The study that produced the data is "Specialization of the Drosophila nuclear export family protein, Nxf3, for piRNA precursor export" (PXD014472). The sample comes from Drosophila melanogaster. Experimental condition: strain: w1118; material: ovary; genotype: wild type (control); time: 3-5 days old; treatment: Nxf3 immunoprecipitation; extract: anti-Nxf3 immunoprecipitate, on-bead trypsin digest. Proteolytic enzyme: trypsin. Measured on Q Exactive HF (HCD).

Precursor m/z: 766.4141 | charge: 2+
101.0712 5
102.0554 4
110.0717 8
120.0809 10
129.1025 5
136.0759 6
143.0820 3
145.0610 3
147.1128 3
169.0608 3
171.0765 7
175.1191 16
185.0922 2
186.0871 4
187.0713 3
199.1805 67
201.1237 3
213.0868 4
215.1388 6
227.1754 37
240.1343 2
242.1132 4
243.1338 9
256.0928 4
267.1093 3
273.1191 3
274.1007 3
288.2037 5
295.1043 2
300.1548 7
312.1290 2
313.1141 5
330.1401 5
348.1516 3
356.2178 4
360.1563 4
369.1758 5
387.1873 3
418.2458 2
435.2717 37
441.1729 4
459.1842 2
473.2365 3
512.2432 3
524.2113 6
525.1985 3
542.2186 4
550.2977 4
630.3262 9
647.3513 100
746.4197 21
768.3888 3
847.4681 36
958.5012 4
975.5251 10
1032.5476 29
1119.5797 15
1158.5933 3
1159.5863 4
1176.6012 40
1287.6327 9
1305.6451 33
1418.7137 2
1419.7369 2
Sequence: ILEGSGQTVPDFLR (confident, 99%)
Calculated mass: 1530.8042 Da; Error: +6.2 ppm; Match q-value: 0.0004; Taxon: Drosophila melanogaster
Identified fragments:
647.3513: y5
199.1805: a2
1176.6012: y11
227.1754: b2
435.2717: y3
847.4681: y7
1305.6451: y12
1032.5476: y9
746.4197: y6
175.1191: y1
1119.5797: y10
975.5251: y8
120.0809: imm. F
630.3262: y5-NH3
243.1338: internal-LE
1287.6327: y12-H2O
300.1548: internal-LEG
215.1388: internal-LE-CO
101.0712: imm. Q
288.2037: y2
330.1401: internal-GSGQ
958.5012: y8-NH3
186.0871: internal-GQ
102.0554: imm. E
213.0868: internal-PD
360.1563: internal-PDF
356.2178: b3
550.2977: y4
273.1191: internal-SGQ
145.0610: internal-GS
1158.5933: y11-H2O
473.2365: internal-PDFL
387.1873: internal-LEGS
187.0713: internal-EG
169.0608: internal-EG-H2O
768.3888: b8-H2O
201.1237: internal-TV
185.0922: internal-PD-CO
418.2458: y3-NH3